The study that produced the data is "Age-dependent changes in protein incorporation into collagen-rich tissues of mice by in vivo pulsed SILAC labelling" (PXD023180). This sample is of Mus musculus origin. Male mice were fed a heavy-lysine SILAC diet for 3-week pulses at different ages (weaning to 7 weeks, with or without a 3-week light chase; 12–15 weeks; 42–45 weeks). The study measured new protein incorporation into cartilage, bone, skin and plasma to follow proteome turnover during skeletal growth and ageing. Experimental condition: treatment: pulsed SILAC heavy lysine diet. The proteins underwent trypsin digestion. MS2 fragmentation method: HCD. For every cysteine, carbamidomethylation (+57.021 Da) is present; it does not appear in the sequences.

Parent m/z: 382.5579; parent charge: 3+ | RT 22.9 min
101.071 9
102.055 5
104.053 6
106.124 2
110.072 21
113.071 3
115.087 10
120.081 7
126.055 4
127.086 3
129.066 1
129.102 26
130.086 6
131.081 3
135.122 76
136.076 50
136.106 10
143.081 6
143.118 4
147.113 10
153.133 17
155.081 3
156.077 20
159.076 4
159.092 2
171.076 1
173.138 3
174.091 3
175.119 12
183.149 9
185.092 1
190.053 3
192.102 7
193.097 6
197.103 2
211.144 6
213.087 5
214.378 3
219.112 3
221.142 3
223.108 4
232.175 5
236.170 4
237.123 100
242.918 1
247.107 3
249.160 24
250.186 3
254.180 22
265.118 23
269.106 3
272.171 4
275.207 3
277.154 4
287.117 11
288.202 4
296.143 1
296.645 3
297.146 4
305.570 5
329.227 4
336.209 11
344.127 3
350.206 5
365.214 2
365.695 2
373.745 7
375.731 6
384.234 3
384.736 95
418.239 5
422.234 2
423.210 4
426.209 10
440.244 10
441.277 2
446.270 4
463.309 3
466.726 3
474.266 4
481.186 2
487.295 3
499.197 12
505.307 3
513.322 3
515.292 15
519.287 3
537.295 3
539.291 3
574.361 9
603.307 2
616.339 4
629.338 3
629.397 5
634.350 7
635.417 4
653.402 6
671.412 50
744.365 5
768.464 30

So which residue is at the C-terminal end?
The residue is lysine (K).

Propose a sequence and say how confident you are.
TYIPPK(+6)GETK(+6)
Confidence: near certain, 99%

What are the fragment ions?
Imm-E = 102.055, y1-H2O = 135.122, Imm-Y = 136.076, y1-NH3 = 136.106, y1 = 153.133, int(IP-CO) = 183.149, int(IP) = 211.144, int(PK(+6)) = 232.175, y2-H2O = 236.170, a2 = 237.123, b2-H2O = 247.107, int(YI-CO) = 249.160, y2 = 254.180, b2 = 265.118, int(YI) = 277.154, int(PPK(+6)) = 329.227, y6 2+ = 336.209, a3 = 350.206, y3-H2O = 365.214, y7-H2O 2+ = 375.731, y7 2+ = 384.736, int(PK(+6)GE) = 418.239, y4-H2O = 422.234, y4 = 440.244, y8 2+ = 441.277, int(PPK(+6)GE) = 515.292, int(PK(+6)GET) = 519.287, y5 = 574.361, int(PPK(+6)GET) = 616.339, y6-H2O = 653.402, y6 = 671.412, y7 = 768.464

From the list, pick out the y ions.
y1, y2, y4, y5, y6, y7 and y8.

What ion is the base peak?
The identity of the m/z 237.123 peak is a2: the first 2 residues (TY), charge 1+, minus CO.

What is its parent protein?
High mobility group protein B1 (Hmgb1, P63158), residues 77 to 86.